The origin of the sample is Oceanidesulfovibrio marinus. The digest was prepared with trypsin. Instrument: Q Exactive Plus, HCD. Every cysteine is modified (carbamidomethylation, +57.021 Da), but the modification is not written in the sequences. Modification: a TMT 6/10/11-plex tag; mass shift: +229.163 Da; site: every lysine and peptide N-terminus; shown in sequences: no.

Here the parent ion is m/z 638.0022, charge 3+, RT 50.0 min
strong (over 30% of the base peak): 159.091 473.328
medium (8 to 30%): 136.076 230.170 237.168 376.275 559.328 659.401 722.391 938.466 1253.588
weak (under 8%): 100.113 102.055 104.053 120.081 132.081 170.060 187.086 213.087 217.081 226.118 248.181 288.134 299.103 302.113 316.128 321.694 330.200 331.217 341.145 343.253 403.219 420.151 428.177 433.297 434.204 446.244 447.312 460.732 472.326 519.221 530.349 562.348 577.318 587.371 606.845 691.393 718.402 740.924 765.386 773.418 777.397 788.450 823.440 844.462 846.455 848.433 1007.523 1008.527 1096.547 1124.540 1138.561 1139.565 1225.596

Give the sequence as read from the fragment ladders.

Converting the precursor at m/z 638.0022 (3+) to neutral mass gives 1910.985 Da.

y series read C-terminus first; origin at water plus a proton (19.018):
y1 376.275: +357.257 = K(+229.16)
y2 473.328: +97.053 = P
y3 659.401: +186.073 = W
y4 788.450: +129.049 = E
Whole peptide (MH+) minus the last y ion: 1123.54 = a gap, left open

b ladder, read from the N-terminal end, beginning with a proton (1.007):
b1 331.217: +330.210 = T with the terminal +229.16
b2 446.244: +115.027 = D
b3 559.328: +113.084 = L/I
b4 722.391: +163.063 = Y
b5 823.440: +101.049 = T
b6 938.466: +115.026 = D
b7 1124.540: +186.074 = W
b8 1253.588: +129.048 = E
Step from the last b ion to MH+ less water: 640.39 = a gap, left open

With a calculated mass of 1910.982 Da, TDLYTDWEWPK is the matched peptide. Telling L from I takes more than these masses.

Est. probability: 99%
Ions assigned: W immonium (159.091), y2 (473.328), y1 (376.275), b6 (938.466), Y immonium (136.076), y2 2+ (237.168), y3 (659.401), intact tag (230.170), b8 (1253.588), b3 (559.328), b4 (722.391), y3-NH3 2+ (321.694), b7 (1124.540), b2 (446.244), internal WE (316.128), E immonium (102.055), b5 (823.440), y4 (788.450), internal DW (302.113), a8 (1225.596), a7 (1096.547), internal TD (217.081), b1 (331.217), internal WE-CO (288.134)